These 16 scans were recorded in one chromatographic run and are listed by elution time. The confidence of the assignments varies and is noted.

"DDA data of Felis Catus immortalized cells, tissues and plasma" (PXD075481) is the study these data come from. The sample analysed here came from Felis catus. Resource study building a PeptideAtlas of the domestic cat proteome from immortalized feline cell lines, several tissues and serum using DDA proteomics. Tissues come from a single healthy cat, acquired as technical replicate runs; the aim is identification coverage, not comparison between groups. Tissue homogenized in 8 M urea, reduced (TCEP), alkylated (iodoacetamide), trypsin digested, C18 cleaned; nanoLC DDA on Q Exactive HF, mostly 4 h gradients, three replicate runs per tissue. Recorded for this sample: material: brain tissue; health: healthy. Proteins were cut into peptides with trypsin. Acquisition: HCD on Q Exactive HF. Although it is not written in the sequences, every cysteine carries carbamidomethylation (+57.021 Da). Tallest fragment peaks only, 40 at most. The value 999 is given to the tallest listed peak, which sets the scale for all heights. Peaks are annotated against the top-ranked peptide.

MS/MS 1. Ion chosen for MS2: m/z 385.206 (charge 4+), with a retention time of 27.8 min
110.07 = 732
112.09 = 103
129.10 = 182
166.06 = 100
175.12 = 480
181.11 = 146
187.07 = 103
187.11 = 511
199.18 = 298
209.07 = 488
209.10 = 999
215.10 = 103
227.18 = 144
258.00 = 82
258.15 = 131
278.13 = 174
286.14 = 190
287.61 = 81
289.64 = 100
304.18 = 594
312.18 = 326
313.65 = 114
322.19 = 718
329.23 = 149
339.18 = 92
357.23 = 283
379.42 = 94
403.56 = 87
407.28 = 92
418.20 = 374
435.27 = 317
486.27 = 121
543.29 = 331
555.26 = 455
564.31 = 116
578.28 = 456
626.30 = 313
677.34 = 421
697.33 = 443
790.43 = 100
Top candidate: not identified

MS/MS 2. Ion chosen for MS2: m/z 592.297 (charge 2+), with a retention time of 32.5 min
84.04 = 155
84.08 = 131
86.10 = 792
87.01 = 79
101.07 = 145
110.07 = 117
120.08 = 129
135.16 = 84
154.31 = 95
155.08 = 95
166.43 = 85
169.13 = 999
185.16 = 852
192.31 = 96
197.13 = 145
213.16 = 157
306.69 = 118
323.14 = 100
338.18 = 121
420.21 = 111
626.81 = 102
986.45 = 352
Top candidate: unknown

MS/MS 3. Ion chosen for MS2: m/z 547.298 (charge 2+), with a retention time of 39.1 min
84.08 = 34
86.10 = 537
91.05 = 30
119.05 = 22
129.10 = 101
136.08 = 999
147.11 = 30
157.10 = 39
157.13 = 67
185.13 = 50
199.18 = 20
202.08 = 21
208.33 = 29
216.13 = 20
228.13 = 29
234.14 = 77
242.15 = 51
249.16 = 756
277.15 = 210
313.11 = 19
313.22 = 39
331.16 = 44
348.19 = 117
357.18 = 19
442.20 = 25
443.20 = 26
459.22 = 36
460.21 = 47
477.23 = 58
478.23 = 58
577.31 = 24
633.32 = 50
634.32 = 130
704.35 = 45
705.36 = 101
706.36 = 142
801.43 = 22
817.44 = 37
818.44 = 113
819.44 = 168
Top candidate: no peptide assigned

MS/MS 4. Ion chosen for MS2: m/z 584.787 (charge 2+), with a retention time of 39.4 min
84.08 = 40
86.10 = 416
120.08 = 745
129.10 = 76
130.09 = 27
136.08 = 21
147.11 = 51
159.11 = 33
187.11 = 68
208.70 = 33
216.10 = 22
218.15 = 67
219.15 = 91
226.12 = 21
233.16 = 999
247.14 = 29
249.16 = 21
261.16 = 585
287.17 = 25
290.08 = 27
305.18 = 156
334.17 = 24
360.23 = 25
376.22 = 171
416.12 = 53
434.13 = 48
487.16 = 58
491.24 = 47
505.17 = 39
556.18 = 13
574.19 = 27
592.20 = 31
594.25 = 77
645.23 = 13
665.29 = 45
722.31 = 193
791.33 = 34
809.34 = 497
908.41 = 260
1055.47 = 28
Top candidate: no reliable match

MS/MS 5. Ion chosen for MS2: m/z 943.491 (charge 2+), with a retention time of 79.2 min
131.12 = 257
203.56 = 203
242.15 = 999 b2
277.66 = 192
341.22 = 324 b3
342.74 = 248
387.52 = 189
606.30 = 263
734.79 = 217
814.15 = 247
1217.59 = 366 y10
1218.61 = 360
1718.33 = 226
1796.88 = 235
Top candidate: QIVSAVAYVHSQGYAHR (prob. 0.60)

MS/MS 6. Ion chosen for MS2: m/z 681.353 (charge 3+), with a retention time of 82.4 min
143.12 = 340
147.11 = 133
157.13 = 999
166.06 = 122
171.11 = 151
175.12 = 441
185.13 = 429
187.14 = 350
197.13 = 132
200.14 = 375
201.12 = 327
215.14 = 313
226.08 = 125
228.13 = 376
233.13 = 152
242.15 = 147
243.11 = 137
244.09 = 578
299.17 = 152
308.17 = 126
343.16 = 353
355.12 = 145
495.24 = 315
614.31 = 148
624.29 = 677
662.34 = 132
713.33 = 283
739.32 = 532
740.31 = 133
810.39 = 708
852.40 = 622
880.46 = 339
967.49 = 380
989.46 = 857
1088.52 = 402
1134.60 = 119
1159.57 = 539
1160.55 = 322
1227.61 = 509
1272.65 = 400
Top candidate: no confident match

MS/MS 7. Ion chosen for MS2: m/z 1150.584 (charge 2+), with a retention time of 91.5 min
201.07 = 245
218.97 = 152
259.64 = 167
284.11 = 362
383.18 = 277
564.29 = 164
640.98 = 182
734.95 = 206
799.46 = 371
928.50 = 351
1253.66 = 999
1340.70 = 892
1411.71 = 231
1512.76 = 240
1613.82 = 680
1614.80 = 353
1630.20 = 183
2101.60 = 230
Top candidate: no confident match

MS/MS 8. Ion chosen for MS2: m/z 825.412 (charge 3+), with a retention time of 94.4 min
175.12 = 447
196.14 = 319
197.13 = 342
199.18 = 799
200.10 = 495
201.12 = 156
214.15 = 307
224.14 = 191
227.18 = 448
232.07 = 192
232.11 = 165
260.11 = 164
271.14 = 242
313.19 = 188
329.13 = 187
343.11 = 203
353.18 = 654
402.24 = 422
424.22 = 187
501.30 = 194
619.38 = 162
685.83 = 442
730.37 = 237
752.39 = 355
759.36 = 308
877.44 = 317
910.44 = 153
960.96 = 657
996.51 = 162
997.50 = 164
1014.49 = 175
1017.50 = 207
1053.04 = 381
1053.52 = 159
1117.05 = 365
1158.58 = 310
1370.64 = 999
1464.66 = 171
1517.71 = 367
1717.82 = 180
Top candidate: not identified

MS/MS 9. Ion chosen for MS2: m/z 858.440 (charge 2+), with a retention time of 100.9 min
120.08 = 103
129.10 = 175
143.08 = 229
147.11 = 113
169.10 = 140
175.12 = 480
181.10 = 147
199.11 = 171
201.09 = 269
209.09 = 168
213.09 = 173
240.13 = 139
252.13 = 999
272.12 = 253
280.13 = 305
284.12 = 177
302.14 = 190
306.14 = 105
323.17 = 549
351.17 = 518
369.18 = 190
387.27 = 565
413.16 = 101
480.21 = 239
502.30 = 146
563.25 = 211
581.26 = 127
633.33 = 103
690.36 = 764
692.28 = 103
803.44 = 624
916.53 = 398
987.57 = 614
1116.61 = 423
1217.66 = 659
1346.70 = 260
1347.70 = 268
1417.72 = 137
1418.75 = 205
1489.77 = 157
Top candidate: none found

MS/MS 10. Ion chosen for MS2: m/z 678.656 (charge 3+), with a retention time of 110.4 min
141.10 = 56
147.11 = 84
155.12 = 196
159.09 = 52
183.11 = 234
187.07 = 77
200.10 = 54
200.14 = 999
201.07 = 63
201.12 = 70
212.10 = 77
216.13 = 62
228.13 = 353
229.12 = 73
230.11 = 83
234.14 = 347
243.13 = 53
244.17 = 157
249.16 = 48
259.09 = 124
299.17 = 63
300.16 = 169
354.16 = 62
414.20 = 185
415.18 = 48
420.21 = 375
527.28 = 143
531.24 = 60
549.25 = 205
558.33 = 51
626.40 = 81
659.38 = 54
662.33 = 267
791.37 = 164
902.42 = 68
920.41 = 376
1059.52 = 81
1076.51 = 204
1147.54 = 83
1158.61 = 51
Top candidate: unknown

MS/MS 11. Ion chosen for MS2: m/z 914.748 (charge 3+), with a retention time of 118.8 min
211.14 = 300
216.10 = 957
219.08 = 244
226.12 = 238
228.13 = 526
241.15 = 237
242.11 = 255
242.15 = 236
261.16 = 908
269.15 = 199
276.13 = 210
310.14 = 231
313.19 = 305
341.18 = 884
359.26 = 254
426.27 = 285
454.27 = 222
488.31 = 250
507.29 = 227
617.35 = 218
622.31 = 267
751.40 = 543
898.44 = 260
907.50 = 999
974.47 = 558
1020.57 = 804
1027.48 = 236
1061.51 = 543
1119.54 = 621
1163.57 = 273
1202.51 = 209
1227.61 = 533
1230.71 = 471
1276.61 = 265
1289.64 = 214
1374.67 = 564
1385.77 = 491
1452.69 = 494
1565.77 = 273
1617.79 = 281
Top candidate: no reliable match

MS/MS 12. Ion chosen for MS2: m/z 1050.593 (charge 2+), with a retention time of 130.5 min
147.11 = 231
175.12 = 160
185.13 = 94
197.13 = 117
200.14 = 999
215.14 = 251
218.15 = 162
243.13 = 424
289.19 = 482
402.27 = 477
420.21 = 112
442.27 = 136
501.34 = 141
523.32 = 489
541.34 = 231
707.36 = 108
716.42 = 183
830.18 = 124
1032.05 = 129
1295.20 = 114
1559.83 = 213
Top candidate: none found
Part of the spectrum fits: ELAKVEEEIQTLSQVLAAK [z=2] - y1 (147.11) | y2 (218.15) | b2 (243.13) | y3 (289.19) | y4 (402.27) | b4 (442.27) | y5 (501.34) | b5 (541.34)

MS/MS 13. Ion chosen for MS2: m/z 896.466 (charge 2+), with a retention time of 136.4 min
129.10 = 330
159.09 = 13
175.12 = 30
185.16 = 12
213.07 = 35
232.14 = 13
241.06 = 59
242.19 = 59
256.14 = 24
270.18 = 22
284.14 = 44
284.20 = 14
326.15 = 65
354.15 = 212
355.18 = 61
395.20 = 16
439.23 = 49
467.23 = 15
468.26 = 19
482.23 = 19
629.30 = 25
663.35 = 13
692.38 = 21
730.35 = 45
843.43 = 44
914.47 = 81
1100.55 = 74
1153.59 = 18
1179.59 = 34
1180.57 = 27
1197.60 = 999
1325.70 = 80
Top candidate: no peptide assigned

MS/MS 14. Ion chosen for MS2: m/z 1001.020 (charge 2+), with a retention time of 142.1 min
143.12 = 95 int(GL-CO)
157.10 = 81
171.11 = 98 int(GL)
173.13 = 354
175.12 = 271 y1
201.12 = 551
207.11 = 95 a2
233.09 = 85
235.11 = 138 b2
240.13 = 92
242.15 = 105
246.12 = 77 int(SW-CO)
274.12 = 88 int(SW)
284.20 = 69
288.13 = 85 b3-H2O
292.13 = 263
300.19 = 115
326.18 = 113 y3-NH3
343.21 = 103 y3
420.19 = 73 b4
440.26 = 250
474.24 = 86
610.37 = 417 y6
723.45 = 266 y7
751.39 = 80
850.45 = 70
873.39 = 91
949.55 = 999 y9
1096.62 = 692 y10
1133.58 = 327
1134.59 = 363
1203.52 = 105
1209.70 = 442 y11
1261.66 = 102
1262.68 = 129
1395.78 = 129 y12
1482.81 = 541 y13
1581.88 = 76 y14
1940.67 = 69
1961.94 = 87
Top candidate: FSANVSWLFPELPGLPAR (prob. 0.99)
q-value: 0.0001 | Source protein: Hydroxypyruvate isomerase (putative) (HYI, A0ABI8AF89)

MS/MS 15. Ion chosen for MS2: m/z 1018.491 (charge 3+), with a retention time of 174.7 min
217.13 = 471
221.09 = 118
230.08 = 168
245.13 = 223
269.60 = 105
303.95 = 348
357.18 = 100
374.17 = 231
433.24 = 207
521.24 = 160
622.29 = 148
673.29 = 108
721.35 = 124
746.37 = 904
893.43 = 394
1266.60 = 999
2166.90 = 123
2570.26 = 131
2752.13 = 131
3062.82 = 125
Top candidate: unknown

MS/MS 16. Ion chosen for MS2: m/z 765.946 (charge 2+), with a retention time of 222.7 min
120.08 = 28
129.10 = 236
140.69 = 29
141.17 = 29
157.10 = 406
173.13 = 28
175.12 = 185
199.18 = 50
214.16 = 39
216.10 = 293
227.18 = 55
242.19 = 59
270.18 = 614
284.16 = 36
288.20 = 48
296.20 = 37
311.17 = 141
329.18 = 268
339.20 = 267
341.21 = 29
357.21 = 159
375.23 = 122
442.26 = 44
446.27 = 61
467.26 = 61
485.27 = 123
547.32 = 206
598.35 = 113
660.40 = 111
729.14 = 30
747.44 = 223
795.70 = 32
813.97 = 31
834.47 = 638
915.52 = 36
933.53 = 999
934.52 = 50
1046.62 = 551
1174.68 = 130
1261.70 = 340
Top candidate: no reliable match